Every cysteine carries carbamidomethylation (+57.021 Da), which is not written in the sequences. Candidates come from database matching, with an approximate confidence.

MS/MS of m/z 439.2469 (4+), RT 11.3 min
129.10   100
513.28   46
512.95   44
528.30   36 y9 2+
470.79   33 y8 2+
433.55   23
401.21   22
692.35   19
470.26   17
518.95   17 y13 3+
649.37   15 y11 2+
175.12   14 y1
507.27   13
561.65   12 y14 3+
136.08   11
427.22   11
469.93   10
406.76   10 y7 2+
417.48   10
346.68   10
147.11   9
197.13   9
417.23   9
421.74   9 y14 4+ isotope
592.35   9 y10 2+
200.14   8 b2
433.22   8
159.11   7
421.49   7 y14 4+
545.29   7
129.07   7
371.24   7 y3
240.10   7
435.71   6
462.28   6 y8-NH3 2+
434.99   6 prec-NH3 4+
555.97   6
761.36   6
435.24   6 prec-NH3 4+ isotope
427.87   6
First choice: AKEQNKDQSVVRPVR
Assignment confidence: 99%
Modifications: none | Elemental formula: C73H128N26O24 | Theoretical neutral mass: 1752.9595 Da | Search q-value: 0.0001 | Protein match: Ankyrin repeat protein 1 (GL50803_0017568, A0A644F7J0) | Position in protein: 278-292 | Precursor neutral mass: 1752.958 Da

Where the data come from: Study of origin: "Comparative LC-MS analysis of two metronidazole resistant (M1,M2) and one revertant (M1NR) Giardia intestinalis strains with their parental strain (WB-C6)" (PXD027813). Origin (species): Giardia lamblia ATCC 50803. Sample details: material: trophozoite cells; medium: TYI-S-33; strain: WB-C6; genotype: parental, metronidazole sensitive. Protease for the digest: trypsin. Tandem mass spectra were obtained on Q Exactive Plus by means of HCD fragmentation.